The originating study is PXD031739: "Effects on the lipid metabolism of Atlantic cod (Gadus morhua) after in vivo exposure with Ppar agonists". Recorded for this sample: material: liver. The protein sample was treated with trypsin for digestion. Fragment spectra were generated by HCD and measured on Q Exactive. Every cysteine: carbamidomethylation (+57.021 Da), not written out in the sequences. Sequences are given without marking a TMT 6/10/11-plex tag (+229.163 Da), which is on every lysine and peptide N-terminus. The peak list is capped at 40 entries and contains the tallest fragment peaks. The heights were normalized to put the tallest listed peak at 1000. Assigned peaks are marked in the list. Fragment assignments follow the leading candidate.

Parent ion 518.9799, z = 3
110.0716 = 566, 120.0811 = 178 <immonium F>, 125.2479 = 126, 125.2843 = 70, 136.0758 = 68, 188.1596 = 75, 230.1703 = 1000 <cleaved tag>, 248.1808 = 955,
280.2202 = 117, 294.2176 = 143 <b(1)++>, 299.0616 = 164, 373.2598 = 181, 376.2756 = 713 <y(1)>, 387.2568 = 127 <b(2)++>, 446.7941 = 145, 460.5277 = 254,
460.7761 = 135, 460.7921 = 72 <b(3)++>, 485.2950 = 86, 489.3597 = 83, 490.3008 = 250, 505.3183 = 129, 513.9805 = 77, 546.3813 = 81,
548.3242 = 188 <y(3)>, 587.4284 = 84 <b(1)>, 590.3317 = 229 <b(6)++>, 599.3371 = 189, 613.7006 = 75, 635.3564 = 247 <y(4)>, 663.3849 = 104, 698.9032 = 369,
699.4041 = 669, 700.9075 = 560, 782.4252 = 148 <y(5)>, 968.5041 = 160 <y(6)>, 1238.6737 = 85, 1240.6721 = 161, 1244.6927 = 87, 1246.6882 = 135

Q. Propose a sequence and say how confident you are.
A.
* KWFSGDK (99%)

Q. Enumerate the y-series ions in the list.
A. y1, y3, y4, y5 and y6.

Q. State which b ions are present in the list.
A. b1, b2, b3 and b6.

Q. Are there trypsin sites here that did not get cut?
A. 1, after K1.